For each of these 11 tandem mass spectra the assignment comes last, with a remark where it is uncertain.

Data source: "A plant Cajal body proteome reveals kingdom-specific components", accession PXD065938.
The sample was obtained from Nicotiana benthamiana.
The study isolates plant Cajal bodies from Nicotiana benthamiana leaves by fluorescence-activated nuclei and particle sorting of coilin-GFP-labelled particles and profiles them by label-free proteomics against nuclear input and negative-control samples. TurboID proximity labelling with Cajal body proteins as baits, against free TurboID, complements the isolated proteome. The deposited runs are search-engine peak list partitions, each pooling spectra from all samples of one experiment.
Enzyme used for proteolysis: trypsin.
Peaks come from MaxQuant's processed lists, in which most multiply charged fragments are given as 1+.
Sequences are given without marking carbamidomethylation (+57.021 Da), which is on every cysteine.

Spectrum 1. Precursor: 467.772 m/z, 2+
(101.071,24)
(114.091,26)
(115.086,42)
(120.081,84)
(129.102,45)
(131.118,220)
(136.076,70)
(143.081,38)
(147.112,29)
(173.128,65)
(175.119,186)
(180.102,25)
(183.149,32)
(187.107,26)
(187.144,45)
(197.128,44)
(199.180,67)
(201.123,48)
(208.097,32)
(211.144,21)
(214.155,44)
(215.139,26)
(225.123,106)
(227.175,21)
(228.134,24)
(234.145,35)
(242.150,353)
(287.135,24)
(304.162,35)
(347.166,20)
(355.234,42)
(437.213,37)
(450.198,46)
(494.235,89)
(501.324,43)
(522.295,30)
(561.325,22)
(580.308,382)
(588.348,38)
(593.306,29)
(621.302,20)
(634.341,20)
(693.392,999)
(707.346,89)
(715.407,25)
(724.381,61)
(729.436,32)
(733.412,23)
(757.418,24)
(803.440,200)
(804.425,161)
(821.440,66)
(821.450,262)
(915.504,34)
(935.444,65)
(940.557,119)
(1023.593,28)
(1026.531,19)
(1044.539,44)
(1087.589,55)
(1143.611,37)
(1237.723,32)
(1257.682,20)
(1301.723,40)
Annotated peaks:
693.392,y5
580.308,y4
242.150,b2
821.450,y6
803.440,y6-H2O
175.119,y1
804.425,y6-NH3
225.123,b2-NH3
136.076,imm(Y)
199.180,int. IL-CO
450.198,y3-NH3
214.155,a2
355.234,b3
304.162,y2
101.071,imm(Q)
287.135,y2-NH3
227.175,int. IL
Call: IQILYER
How sure: 99%
Modifications: none
Share of listed intensity explained: 59%
Precursor neutral mass: 933.529 Da

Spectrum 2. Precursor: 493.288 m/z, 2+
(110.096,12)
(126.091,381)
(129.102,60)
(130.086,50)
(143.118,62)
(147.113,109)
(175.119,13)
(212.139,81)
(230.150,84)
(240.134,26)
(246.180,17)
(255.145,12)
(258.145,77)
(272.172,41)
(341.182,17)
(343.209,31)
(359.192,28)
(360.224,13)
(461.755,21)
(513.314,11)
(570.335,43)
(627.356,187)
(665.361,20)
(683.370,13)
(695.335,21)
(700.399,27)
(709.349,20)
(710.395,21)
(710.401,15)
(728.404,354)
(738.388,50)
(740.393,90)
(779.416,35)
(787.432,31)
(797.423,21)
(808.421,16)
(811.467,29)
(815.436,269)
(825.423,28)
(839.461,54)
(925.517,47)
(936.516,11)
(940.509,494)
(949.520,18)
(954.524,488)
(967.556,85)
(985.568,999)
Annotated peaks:
985.568,prec
147.113,y1
740.393,b7
129.102,y1-H2O
839.461,b8
130.086,y1-NH3
811.467,a8
665.361,b6-H2O
246.180,y2
710.401,y7
683.370,b6
360.224,y4
Call: FKHGRGGVK
How sure: 90%
Modifications: none
Share of listed intensity explained: 32%
Precursor neutral mass: 984.561 Da

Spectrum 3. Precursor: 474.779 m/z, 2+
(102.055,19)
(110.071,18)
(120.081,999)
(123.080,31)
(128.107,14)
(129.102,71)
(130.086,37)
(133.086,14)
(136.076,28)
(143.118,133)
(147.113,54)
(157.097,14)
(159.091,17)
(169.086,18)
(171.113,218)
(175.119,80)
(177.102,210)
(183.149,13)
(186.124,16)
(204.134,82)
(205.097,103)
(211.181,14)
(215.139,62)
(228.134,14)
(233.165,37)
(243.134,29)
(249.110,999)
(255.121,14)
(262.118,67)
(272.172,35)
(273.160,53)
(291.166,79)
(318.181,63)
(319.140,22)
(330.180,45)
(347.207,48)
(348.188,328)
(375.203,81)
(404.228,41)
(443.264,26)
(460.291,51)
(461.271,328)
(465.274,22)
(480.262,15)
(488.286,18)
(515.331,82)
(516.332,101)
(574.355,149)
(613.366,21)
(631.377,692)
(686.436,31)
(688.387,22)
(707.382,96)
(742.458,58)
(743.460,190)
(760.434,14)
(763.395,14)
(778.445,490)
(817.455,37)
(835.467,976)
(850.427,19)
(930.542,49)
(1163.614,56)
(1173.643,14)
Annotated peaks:
120.081,imm(F)
835.467,y9
631.377,y7
778.445,y8
461.271,y5
348.188,y4
171.113,b2
177.102,int. GF-CO
574.355,y6
143.118,a2
205.097,int. GF
204.134,y2
375.203,b4
291.166,y3
129.102,y1-H2O
262.118,int. GFG
318.181,b3
147.113,y1
460.291,a5
347.207,a4
330.180,y4-H2O
130.086,y1-NH3
817.455,y9-H2O
443.264,y5-H2O
613.366,y7-H2O
488.286,b5
186.124,y2-H2O
760.434,y8-H2O
Call: LGFGLLGSGK
How sure: 99%
Modifications: none
Share of listed intensity explained: 70%
Precursor neutral mass: 947.543 Da

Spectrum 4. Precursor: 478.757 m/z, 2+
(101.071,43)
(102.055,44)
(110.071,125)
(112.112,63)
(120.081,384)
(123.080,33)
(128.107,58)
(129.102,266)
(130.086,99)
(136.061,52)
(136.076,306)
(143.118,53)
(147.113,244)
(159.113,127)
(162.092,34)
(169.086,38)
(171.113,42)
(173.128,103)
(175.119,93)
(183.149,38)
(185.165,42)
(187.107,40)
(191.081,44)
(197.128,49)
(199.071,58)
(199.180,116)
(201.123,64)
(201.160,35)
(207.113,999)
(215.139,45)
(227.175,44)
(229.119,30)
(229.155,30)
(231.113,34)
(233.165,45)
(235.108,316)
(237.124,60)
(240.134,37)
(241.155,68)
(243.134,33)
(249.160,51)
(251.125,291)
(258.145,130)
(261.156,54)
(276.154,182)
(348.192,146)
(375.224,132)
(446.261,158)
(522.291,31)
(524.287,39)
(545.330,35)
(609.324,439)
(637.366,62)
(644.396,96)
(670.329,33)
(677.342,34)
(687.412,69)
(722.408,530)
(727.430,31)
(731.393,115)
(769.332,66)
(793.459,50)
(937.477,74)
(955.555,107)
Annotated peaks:
207.113,a2
722.408,y6
609.324,y5
120.081,imm(F)
235.108,b2
136.076,imm(Y)
129.102,y1-H2O
147.113,y1
276.154,y2
446.261,y4
348.192,b3
375.224,y3
258.145,y2-H2O
130.086,y1-NH3
201.123,int. VE-CO
143.118,int. AV-CO
102.055,imm(E)
171.113,int. AV
229.119,int. VE
Call: SFLYAVEK
How sure: 50%
Alternative assignments: SFIYAVEK 50%
I/L variants: identical fragment masses.
Precursor neutral mass: 955.499 Da

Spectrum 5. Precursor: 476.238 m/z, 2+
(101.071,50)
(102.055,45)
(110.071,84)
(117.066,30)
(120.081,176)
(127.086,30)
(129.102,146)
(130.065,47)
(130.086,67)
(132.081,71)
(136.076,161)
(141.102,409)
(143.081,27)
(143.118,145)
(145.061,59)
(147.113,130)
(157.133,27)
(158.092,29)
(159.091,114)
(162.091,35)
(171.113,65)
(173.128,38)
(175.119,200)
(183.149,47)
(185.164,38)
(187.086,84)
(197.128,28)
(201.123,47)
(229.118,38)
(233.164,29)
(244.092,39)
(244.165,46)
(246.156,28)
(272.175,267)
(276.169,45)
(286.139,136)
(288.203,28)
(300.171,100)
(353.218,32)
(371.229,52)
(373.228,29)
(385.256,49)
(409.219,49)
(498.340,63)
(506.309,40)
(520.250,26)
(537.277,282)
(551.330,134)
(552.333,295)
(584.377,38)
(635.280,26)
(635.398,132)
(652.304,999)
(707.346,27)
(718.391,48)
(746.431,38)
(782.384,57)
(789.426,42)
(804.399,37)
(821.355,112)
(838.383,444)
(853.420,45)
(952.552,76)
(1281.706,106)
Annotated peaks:
652.304,y5
838.383,y6
537.277,y4
272.175,a2
175.119,y1
136.076,imm(Y)
159.091,imm(W)
821.355,y6-NH3
300.171,b2
101.071,imm(Q)
409.219,y3
244.092,int. DQ
158.092,y1-NH3
246.156,y2
635.280,y5-NH3
520.250,y4-NH3
Call: LWDQYAR
How sure: 99%
Modifications: none
Share of listed intensity explained: 45%
Precursor neutral mass: 950.461 Da

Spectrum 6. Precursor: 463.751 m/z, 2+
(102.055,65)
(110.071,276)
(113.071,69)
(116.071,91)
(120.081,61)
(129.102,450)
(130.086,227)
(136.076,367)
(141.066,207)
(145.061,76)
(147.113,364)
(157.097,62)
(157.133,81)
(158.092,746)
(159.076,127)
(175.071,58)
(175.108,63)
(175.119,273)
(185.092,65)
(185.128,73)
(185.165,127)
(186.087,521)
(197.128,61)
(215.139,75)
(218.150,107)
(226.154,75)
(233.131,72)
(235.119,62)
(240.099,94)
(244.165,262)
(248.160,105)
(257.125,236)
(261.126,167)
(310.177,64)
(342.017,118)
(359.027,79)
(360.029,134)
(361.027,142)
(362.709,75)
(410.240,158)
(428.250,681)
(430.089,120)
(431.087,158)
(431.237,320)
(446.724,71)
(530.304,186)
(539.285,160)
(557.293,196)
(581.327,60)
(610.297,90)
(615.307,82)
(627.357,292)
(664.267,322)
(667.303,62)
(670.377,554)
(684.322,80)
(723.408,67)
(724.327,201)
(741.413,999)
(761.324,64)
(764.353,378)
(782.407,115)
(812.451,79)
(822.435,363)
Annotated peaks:
741.413,y7
158.092,a2
428.250,y4
670.377,y6
186.087,b2
129.102,y1-H2O
147.113,y1
244.165,y2
257.125,b3
130.086,y1-NH3
557.293,y5
539.285,y5-H2O
410.240,y4-H2O
240.099,b3-NH3
157.133,int. AL-CO
812.451,y8
226.154,y2-H2O
185.128,int. AL
723.408,y7-H2O
102.055,imm(E)
185.092,int. PS
157.097,int. PS-CO
Call: NAALEPSPK
How sure: 99%
Modifications: none
Share of listed intensity explained: 51%
Precursor neutral mass: 925.487 Da

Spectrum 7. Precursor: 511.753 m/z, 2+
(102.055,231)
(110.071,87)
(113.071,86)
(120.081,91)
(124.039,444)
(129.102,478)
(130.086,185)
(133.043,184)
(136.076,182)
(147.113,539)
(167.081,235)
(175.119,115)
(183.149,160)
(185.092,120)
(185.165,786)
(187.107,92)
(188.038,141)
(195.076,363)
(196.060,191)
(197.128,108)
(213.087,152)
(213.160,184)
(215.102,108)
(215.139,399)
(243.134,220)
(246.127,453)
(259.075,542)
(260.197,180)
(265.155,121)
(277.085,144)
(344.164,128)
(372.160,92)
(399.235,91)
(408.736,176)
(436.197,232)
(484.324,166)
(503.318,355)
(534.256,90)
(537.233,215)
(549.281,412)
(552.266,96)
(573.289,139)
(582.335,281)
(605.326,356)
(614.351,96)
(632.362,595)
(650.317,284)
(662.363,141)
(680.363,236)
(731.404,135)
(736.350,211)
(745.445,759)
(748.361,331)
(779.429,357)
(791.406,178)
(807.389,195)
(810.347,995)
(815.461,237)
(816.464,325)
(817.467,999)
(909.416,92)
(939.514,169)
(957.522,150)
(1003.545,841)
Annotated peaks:
810.347,y6
185.165,a2
147.113,y1
129.102,y1-H2O
650.317,y5
102.055,imm(E)
537.233,y4
130.086,y1-NH3
133.043,imm(C(cam))
213.160,b2
909.416,y7
Call: LVCIECTK
How sure: 99%
Modifications: only the fixed ones
Share of listed intensity explained: 24%
Precursor neutral mass: 1021.491 Da

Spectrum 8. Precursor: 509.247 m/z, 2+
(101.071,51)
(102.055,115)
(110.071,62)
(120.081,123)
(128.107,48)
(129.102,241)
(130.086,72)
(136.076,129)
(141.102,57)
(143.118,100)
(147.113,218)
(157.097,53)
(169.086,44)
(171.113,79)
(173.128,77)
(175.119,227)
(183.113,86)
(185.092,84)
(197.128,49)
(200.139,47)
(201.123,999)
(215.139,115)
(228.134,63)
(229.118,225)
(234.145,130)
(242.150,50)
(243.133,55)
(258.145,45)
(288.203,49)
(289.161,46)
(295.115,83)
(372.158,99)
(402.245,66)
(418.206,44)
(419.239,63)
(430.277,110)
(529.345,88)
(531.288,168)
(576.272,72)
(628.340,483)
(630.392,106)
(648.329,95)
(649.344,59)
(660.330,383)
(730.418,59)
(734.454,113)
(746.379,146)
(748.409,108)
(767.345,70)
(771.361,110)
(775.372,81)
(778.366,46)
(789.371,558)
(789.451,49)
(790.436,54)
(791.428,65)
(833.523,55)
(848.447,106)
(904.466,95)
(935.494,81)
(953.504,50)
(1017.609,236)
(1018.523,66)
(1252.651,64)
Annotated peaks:
201.123,a2
789.371,y6
660.330,y5
175.119,y1
229.118,b2
531.288,y4
102.055,imm(E)
771.361,y6-H2O
402.245,y3
288.203,y2
Call: DLEEENLR
How sure: 99%
Modifications: none
Share of listed intensity explained: 37%
Precursor neutral mass: 1016.479 Da

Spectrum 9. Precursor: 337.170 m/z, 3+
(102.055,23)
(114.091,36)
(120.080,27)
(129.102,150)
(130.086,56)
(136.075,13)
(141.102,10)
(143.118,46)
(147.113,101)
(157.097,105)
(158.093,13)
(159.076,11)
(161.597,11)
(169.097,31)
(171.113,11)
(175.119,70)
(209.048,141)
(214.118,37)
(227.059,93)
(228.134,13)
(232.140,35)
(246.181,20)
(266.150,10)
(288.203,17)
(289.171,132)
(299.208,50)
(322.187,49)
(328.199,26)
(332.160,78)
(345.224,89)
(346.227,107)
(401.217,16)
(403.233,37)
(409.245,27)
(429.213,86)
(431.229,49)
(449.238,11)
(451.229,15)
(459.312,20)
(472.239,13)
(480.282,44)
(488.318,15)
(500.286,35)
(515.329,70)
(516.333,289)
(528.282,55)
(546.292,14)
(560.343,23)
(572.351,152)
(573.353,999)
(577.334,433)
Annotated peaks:
175.119,y1
322.187,y2
120.080,imm(F)
102.055,imm(E)
451.229,y3
472.239,b4
158.093,y1-NH3
161.597,y2^2
Call: KLDDSEFR
How sure: 90%
Modifications: none
Share of listed intensity explained: 6%
Precursor neutral mass: 1008.488 Da

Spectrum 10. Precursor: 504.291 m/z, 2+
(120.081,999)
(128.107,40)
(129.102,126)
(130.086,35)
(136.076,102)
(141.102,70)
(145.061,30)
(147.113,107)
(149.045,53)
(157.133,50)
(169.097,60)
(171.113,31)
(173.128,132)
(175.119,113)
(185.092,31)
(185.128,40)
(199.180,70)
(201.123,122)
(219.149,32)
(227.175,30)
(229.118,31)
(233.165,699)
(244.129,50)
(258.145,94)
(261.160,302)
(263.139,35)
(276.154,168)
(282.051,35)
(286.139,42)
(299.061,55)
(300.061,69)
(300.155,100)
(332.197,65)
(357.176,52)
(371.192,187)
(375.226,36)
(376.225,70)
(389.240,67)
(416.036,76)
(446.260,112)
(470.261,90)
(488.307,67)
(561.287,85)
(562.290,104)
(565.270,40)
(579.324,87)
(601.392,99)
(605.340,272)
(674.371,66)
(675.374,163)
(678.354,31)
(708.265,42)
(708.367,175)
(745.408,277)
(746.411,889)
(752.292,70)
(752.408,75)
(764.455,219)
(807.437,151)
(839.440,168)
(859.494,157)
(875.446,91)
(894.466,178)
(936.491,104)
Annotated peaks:
764.455,y6
276.154,y2
129.102,y1-H2O
147.113,y1
136.076,imm(Y)
601.392,y5
258.145,y2-H2O
389.240,y3
488.307,y4
244.129,b3
130.086,y1-NH3
145.061,b2
Call: SGVYLVLEK
How sure: 90%
Modifications: none
Share of listed intensity explained: 14%
Precursor neutral mass: 1006.567 Da

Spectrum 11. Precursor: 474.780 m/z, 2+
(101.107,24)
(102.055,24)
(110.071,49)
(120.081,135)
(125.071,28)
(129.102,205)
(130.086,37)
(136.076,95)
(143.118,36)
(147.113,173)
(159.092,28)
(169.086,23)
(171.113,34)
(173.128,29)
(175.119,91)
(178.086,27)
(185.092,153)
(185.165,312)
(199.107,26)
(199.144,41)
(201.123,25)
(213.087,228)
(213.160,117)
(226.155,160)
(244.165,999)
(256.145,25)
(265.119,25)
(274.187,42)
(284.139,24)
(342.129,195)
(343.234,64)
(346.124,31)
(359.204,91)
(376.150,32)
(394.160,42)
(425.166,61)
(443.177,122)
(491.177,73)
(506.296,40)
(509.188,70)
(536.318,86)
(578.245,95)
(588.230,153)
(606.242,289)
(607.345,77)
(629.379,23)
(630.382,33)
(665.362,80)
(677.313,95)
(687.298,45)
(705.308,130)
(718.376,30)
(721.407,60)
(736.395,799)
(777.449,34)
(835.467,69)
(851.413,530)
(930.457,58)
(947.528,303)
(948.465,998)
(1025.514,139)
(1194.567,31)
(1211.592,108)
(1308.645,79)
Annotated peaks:
736.395,y6
185.165,a2
120.081,imm(F)
213.160,b2
175.119,y1
536.318,y4
665.362,y5
835.467,y7
102.055,imm(E)
Call: LVAEFTLR
How sure: 99%
Modifications: none
Share of listed intensity explained: 20%
Precursor neutral mass: 947.545 Da